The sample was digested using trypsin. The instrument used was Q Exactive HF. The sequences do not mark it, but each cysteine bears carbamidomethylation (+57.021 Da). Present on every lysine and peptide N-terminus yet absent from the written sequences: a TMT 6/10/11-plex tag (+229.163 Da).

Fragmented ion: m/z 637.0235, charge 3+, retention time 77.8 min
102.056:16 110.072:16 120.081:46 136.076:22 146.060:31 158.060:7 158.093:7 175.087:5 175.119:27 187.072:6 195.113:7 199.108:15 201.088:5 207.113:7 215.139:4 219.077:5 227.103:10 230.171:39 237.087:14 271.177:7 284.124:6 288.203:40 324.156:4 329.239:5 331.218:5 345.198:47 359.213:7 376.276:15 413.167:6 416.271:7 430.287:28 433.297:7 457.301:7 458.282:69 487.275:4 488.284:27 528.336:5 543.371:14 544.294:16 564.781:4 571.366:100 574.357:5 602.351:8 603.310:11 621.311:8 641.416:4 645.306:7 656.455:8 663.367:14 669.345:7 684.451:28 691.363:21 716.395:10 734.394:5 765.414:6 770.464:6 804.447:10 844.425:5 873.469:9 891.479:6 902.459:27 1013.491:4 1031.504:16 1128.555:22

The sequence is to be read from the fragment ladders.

Taking the precursor at m/z 637.0235 with its charge of 3+, we get a neutral mass of 1908.049 Da.

y ions, from the C-terminus, starting at water plus a proton (19.018):
y1 175.119: +156.101 = R
y2 288.203: +113.084 = L/I
y4 488.284: +200.081 = possibly A + E (order not shown)
y5 603.310: +115.026 = D
y6 716.395: +113.085 = L/I
y 902.459: +186.064 = possibly W, or A + D, or E + G (order not shown)
y 1031.504: +129.045 = E
y 1128.555: +97.051 = P
Interval from the last y ion to the full peptide (MH+): 780.50 = residues left unassigned

b ladder as read from the N-terminus, with a proton (1.007) as the base:
b1 345.198: +344.191 = D with the terminal +229.16
b2 458.282: +113.084 = L/I
b3 571.366: +113.084 = L/I
b4 684.451: +113.085 = L/I

Between the cleavages of b 684.451 and y 1128.555, by the precursor mass: 97.06 = P

From these steps alone: DLLLPPE<186.064>LD<200.081>LR. L is written for L/I.

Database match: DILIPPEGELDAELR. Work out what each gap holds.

186.064 Da is GE, whose residues add up to 186.064.
200.081 Da is AE, whose residues add up to 200.080.
The whole peptide comes to 1908.041 Da, against 1908.049 measured.

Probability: 99%
Ion assignments: y1 +R 175.119 | y2 +L 288.203 | y4 +AE 488.284 | y5 +D 603.310 | y6 +L 716.395 | y8 +GE 902.459 | y9 +E 1031.504 | y10 +P 1128.555 | y10++ 564.781 | b1 +D 345.198 | b2 +I 458.282 | b3 +L 571.366 | b4 +I 684.451 | y1-NH3 158.093 | y2-NH3 271.177 | y9-H2O 1013.491 | a2 430.287 | a3 543.371 | a4 656.455 | internal-EG 187.072 | internal-PP 195.113 | internal-PE-CO 199.108 | internal-AE 201.088 | internal-PE 227.103 | internal-PEG 284.124 | internal-PPE 324.156 | internal-PEGE 413.167 | imm. E 102.056 | whole tag 230.171